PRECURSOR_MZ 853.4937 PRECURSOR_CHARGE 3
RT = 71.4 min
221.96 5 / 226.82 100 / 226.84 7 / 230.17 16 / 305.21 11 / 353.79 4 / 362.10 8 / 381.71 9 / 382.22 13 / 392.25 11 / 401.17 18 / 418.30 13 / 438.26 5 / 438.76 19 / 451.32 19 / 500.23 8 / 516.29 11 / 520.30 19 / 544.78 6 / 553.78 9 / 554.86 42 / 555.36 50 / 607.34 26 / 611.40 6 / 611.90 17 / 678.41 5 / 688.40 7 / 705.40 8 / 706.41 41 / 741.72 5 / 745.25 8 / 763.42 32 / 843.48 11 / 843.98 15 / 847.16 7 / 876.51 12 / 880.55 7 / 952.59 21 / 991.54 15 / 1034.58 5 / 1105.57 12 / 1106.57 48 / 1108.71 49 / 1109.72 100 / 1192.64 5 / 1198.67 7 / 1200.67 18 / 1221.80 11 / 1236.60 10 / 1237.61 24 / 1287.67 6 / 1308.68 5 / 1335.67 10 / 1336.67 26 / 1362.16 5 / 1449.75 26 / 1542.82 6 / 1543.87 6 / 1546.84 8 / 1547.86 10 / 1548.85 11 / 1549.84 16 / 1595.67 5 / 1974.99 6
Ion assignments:
305.21  intact tag
362.10  int DDM
392.25  b1
401.17  int GIDD
451.32  y1
520.30  b3
555.36  y4^2
607.34  b4
611.90  y5^2
678.41  a5
688.40  b5-H2O
706.41  b5
763.42  b6
876.51  b7
991.54  b8
1106.57  b9
1109.72  y4
1237.61  b10
1308.68  a11
1336.67  b11
1449.75  b12
Rank 1: (tmtpro)-SGASVGIDDMVIPEK(tmtpro)K(tmtpro) - 99%
Monoisotopic mass: 2557.4607 Da; Matched intensity: 48%; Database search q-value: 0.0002; Measured neutral mass: 2557.459 Da

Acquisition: Peptides were generated by digestion with trypsin. Acquisition was done on Orbitrap Fusion Lumos.